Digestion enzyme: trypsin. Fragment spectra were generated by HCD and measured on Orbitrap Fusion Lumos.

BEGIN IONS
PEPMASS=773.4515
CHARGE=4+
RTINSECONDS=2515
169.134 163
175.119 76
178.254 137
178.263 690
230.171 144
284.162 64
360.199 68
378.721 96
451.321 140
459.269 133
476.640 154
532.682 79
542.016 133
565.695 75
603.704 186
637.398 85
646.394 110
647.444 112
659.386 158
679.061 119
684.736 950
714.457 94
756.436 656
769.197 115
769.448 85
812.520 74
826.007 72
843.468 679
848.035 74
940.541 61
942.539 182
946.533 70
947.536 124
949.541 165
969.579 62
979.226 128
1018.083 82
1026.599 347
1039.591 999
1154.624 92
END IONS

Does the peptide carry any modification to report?
Yes, the peptide is modified: a TMTpro tag on the N-terminus, a TMTpro tag on K2 and a TMTpro tag on K3.

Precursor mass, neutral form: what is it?
Using (m/z − 1.00728) × 4, the mass is 3089.777 Da.

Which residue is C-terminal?
R (arginine).

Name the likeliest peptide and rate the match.
[TMTpro]-EK[TMTpro]K[TMTpro]EPVANQDPVSPSLVQGR
Estimated confidence: near certain
Alternative assignments: none found

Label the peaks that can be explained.
1039.591 y10, 684.736 b10+++, 843.468 y8, 756.436 y7, 1026.599 b10++, 603.704 b8+++, 942.539 y9, 659.386 y6, 476.640 b4+++, 459.269 y4, 542.016 b6+++, 769.197 p-NH3++++, 646.394 b9+++, 378.721 y7++, 714.457 b4++, 1154.624 y11, 769.448 p-NH3++++ iso1, 1018.083 b10-NH3++, 175.119 y1, 565.695 b7+++, 812.520 b6++, 848.035 b7++, 360.199 y3, 284.162 internal PVS